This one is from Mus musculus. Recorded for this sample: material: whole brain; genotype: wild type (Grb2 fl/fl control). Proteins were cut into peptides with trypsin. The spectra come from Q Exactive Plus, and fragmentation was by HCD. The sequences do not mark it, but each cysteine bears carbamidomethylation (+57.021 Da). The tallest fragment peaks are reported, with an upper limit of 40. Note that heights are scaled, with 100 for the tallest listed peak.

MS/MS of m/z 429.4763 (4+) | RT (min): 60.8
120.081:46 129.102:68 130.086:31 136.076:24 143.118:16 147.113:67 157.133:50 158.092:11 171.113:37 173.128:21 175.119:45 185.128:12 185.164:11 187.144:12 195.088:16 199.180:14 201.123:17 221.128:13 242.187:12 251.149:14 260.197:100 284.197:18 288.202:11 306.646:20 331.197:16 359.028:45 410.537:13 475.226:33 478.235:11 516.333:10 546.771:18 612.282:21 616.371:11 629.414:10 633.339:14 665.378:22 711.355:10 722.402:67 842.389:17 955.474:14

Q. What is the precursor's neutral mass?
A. Subtract 1.00728 from the m/z and multiply the result by 4: 1713.876 Da.

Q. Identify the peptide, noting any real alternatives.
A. ALVTTHHLMVHGNER
Certainty: 0.99
Other contenders: nothing close

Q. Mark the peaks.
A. 157.133: a2, 158.092: y1-NH3, 175.119: y1, 185.128: b2, 284.197: b3, 306.646: y5 2+, 410.537: y10 3+, 475.226: y4, 546.771: y9 2+, 612.282: y5, 711.355: y6, 842.389: y7, 955.474: y8